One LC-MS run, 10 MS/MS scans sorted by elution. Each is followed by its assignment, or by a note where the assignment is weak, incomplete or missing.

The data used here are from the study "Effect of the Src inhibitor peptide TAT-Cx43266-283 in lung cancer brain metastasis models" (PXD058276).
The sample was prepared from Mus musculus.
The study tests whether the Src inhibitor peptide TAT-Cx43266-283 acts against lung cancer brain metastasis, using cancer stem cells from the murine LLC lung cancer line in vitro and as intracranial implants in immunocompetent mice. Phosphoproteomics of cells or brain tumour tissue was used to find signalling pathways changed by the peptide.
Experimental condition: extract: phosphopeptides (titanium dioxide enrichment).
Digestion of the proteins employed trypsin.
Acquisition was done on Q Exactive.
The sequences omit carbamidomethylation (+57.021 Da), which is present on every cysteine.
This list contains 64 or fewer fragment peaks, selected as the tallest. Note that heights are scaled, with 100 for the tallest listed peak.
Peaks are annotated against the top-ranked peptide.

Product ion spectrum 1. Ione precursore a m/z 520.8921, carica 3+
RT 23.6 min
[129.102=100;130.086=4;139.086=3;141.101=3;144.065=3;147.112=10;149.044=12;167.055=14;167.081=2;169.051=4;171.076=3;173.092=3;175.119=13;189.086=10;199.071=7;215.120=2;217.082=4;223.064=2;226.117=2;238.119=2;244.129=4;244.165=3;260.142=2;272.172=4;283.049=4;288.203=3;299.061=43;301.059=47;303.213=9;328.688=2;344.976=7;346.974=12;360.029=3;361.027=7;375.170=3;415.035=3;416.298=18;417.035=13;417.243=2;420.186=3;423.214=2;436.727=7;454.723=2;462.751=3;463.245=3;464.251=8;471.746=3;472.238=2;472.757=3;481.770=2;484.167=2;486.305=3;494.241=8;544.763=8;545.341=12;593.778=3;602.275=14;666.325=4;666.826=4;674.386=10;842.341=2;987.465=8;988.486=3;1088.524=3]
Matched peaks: no assignments
ID: unknown

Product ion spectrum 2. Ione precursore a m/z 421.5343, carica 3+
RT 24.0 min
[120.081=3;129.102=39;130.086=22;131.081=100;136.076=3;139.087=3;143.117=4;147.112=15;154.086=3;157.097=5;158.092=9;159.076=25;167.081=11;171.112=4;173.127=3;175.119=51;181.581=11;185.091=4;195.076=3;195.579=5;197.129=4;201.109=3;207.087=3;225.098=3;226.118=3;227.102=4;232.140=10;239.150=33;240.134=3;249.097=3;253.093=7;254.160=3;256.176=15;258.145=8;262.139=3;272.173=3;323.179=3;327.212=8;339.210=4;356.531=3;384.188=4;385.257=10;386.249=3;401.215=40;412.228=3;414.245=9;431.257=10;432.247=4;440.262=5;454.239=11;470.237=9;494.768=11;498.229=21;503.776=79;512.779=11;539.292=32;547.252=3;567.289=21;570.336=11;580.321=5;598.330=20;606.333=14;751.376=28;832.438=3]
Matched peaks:
- y1, 175.119
- y3, 401.215
- y3++, 201.109
- b2, 159.076
- b3, 258.145
- b4, 414.245
- b6, 598.330
- y1-NH3, 158.092
- y3-NH3, 384.188
- y4-H3PO4, 470.237
- y5-H3PO4, 567.289
- y7-H3PO4, 751.376
- y8-H3PO4++, 454.239
- y9-H3PO4++, 503.776
- y10-H3PO4++, 539.292
- b3-H2O, 240.134
- b6-H2O, 580.321
- a2, 131.081
- a4, 386.249
- a6, 570.336
- int AV-CO, 143.117
- int PS-CO, 157.097
- int PS-H2O, 167.081
- int AV, 171.112
- int PS, 185.091
- int PE, 227.102
- int RP, 254.160
- int VR, 256.176
- int AVR, 327.212
- int VRPS, 440.262
ID: SAVRPSPS[Phospho]PER [99%]

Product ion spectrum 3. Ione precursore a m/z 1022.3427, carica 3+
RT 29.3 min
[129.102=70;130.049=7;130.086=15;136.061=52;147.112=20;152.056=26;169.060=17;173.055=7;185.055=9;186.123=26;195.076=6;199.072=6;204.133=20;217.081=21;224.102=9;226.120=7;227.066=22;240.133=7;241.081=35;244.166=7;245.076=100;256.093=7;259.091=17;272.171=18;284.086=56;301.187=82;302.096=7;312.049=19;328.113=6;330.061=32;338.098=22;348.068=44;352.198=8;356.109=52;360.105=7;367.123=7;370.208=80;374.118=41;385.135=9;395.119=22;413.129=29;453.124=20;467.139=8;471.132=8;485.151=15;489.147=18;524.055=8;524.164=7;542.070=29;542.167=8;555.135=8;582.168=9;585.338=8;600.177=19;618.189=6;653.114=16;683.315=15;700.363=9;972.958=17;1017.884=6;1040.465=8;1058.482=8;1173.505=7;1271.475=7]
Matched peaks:
- y1, 147.112
- y2, 204.133
- y3, 301.187
- y6, 683.315
- y11, 1271.475
- b3, 302.096
- y1-H2O, 129.102
- y1-NH3, 130.086
- y2-H2O, 186.123
- y4-H3PO4, 370.208
- y6-H3PO4, 585.338
- y7-H3PO4, 700.363
- y11-H3PO4, 1173.505
- y18-H3PO4++, 1017.884
- b2-H2O, 169.060
- b3-H2O, 284.086
- b4-H2O, 413.129
- b5-H2O, 542.167
- int DEE-H2O, 356.109
- int DED, 360.105
- int DEE, 374.118
- int DEED, 489.147
ID: EGDEEDEEDEDEDEEDENDDSKS[Phospho]PGK [85%]

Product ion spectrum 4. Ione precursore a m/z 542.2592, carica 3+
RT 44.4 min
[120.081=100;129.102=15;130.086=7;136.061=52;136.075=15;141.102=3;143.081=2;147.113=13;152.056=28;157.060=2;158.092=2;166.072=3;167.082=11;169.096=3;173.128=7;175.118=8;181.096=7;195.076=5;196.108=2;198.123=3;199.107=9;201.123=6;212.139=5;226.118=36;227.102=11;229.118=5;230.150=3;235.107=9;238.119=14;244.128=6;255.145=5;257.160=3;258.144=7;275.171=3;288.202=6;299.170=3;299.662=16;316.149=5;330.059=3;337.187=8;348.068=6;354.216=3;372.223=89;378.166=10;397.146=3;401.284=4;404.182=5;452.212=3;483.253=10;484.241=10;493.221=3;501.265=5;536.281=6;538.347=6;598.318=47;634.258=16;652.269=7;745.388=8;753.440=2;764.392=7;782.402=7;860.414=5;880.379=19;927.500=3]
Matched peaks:
- y1, 147.113
- y2, 275.171
- y3, 372.223
- y4, 501.265
- y5, 598.318
- y5++, 299.662
- y6, 745.388
- y7, 860.414
- b2, 230.150
- b3, 397.146
- b6, 652.269
- b8, 880.379
- y1-H2O, 129.102
- y1-NH3, 130.086
- y2-H2O, 257.160
- y2-NH3, 258.144
- y3-H2O, 354.216
- y4-H2O, 483.253
- y4-NH3, 484.241
- b2-H2O, 212.139
- b3-H3PO4, 299.170
- b6-H2O, 634.258
- b8-H3PO4, 782.402
- int PA-CO, 141.102
- int PA, 169.096
- int SL-CO, 173.128
- int PQ-CO, 198.123
- int PE-CO, 199.107
- int SL, 201.123
- int PQ, 226.118
- int PE, 227.102
- int LD, 229.118
- int SLD, 316.149
- int PEPQ, 452.212
- imm(F), 120.081
ID: KTS[Phospho]PASLDFPEPQK [95%]

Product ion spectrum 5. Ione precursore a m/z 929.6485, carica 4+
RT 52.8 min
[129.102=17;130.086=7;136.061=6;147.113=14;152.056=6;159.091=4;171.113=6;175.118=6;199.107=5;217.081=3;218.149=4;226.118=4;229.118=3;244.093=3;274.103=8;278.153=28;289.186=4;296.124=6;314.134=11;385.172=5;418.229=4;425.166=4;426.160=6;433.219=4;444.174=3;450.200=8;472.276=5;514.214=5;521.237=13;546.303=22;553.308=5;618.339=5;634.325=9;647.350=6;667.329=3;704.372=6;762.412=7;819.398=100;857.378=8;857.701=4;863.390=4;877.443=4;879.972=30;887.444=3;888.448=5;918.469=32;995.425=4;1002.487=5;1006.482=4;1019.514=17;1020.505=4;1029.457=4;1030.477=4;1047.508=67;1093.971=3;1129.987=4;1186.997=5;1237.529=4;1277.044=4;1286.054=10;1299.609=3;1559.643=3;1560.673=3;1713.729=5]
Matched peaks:
- y1, 147.113
- y2, 278.153
- y4, 450.200
- y5, 521.237
- y6, 634.325
- y7, 762.412
- y8, 877.443
- y9, 1006.482
- b3, 433.219
- b4, 546.303
- b5, 647.350
- b6, 704.372
- b7, 819.398
- b8, 918.469
- b9, 1047.508
- y1-H2O, 129.102
- y1-NH3, 130.086
- y15-H3PO4, 1713.729
- y15-H3PO4++, 857.378
- y19-H3PO4++, 1093.971
- y21-H3PO4++, 1186.997
- y22-H3PO4++, 1237.529
- y23-H3PO4++, 1286.054
- b9-NH3, 1030.477
- a9, 1019.514
- int PT-CO, 171.113
- int PT, 199.107
- int TD, 217.081
- int VE, 229.118
- int EN, 244.093
- int TGD, 274.103
- int PTD-H2O, 296.124
- int PTD, 314.134
- int PTDA, 385.172
- int PTDAE, 514.214
- imm(W), 159.091
ID: REFITGDVEPTDAESAWHS[Phospho]ENEEEDKLAGDMK [95%]; else REFITGDVEPTDAES[Phospho]AWHSENEEEDKLAGDMK [5%]
The site of the modification is ambiguous.

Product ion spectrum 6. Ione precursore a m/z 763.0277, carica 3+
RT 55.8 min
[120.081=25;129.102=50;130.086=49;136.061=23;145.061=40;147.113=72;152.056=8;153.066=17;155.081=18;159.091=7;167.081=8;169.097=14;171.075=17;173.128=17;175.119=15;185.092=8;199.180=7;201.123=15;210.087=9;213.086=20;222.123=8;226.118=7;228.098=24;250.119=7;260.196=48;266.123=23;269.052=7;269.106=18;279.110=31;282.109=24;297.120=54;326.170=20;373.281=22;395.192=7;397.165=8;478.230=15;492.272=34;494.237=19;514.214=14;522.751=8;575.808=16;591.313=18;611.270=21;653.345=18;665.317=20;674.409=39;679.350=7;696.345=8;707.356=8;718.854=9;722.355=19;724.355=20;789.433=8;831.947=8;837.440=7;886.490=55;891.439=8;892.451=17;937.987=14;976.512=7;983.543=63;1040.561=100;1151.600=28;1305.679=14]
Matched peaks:
- y1, 147.113
- y2, 260.196
- y3, 373.281
- y6, 674.409
- y7, 789.433
- y8, 886.490
- y9, 983.543
- y9++, 492.272
- y10, 1040.561
- y12, 1305.679
- y12++, 653.345
- y15++, 831.947
- y17++, 937.987
- b2, 145.061
- y1-H2O, 129.102
- y1-NH3, 130.086
- y11-NH3, 1151.600
- y11-H2O++, 575.808
- b3-H2O, 228.098
- int GP, 155.081
- int PD-CO, 185.092
- int PD, 213.086
- int HQ, 266.123
- int TS[Phospho], 269.052
- int MH, 269.106
- int PDL, 326.170
- int MHQ, 397.165
- int PDTAE, 514.214
- int PPDTAE, 611.270
- int PDLLMH, 707.356
ID: GSTS[Phospho]PDLLMHQGPPDTAEIIK [80%]; else GST[Phospho]SPDLLMHQGPPDTAEIIK [10%]; else GS[Phospho]TSPDLLMHQGPPDTAEIIK [5%]
The site of the modification is ambiguous.

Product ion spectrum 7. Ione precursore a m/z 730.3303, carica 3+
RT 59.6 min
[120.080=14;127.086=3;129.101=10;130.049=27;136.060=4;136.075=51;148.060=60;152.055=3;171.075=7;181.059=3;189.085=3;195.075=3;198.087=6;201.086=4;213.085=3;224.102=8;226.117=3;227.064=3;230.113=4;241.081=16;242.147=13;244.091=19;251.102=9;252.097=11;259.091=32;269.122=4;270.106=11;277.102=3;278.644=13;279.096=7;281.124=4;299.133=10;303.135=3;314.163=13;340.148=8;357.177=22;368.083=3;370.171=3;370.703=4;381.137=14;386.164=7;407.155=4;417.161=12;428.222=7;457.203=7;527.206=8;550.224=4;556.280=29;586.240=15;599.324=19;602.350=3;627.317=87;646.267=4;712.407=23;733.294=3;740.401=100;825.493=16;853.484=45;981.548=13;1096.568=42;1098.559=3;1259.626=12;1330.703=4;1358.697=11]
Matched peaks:
- y1, 148.060
- y2, 277.102
- b4, 428.222
- b5, 556.280
- b5++, 278.644
- b6, 627.317
- b6++, 314.163
- b7, 740.401
- b7++, 370.703
- b8, 853.484
- b9, 981.548
- b10, 1096.568
- b11, 1259.626
- b12, 1358.697
- y1-H2O, 130.049
- y2-H2O, 259.091
- y4-H3PO4, 417.161
- y6-H3PO4, 646.267
- y7-H3PO4, 733.294
- a6, 599.324
- a7, 712.407
- a8, 825.493
- a12, 1330.703
- int ST-H2O, 171.075
- int ST, 189.085
- int AE, 201.086
- int TQ, 230.113
- int LQ, 242.147
- int QD, 244.091
- int DY-CO, 251.102
- int DY, 279.096
- int LQD, 357.177
- int S[Phospho]AE, 368.083
- int QDY, 407.155
- imm(Y), 136.075
ID: RAEAQALLQDYVSTQS[Phospho]AEE [65%]; else RAEAQALLQDYVS[Phospho]TQSAEE [20%]; else RAEAQALLQDYVST[Phospho]QSAEE [10%]
The site of the modification is ambiguous.

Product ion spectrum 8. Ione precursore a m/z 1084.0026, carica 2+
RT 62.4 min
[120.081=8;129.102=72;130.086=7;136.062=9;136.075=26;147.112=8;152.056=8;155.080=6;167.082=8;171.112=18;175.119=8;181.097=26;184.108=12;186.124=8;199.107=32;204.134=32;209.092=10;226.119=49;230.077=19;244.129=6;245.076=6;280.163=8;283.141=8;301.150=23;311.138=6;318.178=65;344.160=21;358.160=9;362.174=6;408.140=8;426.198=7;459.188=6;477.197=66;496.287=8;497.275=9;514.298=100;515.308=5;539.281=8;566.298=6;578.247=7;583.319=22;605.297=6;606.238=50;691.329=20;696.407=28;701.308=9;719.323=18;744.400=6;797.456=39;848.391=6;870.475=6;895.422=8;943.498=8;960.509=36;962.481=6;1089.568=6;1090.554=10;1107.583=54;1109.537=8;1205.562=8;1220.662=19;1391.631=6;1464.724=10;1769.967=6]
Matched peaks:
- y1, 147.112
- y2, 204.134
- y3, 318.178
- y5, 514.298
- y8, 895.422
- y10, 1205.562
- b2, 244.129
- b5, 605.297
- y1-H2O, 129.102
- y1-NH3, 130.086
- y2-H2O, 186.124
- y3-NH3, 301.150
- y5-NH3, 497.275
- y6-H3PO4, 583.319
- y7-H3PO4, 696.407
- y8-H3PO4, 797.456
- y9-H3PO4, 960.509
- y10-H3PO4, 1107.583
- y11-H3PO4, 1220.662
- b2-H2O, 226.119
- int PT-CO, 171.112
- int PT-H2O, 181.097
- int PT, 199.107
- int DE, 245.076
- int FY, 311.138
- int PTY-H2O, 344.160
- int DEI, 358.160
- int PTY, 362.174
- int YDE, 408.140
- int PTYD, 477.197
- int PTYDE, 606.238
- int PTYDEI, 719.323
- imm(F), 120.081
- imm(Y), 136.075
ID: DKPTYDEIFYTLS[Phospho]PVNGK [99%]

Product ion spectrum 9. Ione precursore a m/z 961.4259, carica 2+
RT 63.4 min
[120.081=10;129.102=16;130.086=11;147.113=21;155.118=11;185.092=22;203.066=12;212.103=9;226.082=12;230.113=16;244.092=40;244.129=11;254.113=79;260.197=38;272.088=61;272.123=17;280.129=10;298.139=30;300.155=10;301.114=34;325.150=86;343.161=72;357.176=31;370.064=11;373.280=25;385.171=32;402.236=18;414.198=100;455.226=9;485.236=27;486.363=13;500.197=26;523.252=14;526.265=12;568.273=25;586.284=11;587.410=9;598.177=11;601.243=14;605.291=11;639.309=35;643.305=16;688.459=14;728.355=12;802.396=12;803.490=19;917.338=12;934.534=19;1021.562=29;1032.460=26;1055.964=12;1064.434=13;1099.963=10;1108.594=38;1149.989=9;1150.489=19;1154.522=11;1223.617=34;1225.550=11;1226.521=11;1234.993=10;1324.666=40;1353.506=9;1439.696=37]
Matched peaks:
- y1, 147.113
- y2, 260.197
- y3, 373.280
- y4, 486.363
- y5, 587.410
- y6, 688.459
- y7, 803.490
- y8, 934.534
- y9, 1021.562
- y10, 1108.594
- y11, 1223.617
- y12, 1324.666
- y13, 1439.696
- b2, 203.066
- b3, 370.064
- b5, 598.177
- y1-H2O, 129.102
- y1-NH3, 130.086
- b3-H3PO4, 272.088
- b4-H3PO4, 385.171
- b5-H3PO4, 500.197
- b6-H3PO4, 601.243
ID: SDS[Phospho]LDTDSSMDTTLILK [80%]; else S[Phospho]DSLDTDSSMDTTLILK [5%]
The site of the modification is ambiguous.

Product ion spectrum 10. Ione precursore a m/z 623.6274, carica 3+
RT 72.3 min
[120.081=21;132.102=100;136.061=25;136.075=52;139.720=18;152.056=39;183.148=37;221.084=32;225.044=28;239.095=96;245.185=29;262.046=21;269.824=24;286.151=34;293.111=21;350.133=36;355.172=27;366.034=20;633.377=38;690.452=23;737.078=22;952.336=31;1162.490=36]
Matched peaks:
- y1, 132.102
- y2, 245.185
- b2, 286.151
- b8, 952.336
- b3-H3PO4, 355.172
- int YEG, 350.133
- imm(Y), 136.075
ID: RES[Phospho]PESEGPIYEGLIL [75%]; else RESPES[Phospho]EGPIYEGLIL [15%]
The site of the modification is ambiguous.